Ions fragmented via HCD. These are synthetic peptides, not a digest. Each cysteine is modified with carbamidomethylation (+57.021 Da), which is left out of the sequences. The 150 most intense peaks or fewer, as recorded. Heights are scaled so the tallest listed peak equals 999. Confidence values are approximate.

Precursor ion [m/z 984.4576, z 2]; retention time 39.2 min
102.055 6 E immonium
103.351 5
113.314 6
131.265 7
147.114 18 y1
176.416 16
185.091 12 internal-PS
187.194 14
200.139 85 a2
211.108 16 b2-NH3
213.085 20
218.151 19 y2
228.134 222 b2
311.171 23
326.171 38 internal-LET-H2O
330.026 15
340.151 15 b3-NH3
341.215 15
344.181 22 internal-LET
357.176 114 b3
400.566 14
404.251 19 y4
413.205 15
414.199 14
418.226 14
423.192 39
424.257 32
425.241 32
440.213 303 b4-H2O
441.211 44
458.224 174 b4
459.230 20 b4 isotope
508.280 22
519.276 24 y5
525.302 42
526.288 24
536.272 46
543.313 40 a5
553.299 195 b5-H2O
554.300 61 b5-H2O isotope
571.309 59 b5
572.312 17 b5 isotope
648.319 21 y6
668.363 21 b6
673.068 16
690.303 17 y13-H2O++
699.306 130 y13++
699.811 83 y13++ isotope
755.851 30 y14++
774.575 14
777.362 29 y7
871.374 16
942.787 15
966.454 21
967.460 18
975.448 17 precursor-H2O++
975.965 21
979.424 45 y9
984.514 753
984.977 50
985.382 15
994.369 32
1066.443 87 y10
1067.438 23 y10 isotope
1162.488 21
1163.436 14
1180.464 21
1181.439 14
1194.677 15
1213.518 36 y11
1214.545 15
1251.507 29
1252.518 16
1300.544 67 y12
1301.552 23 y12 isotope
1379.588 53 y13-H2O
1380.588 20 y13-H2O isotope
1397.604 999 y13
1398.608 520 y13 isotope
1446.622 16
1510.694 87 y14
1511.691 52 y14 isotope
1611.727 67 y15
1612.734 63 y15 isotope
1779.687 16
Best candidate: NLETLPSFSSDEEDSVAK (confidence 0.99)
Modified residues: none; Precursor mass error: -0.1 ppm; Explained intensity: 71%; Neutral mass: 1966.901 Da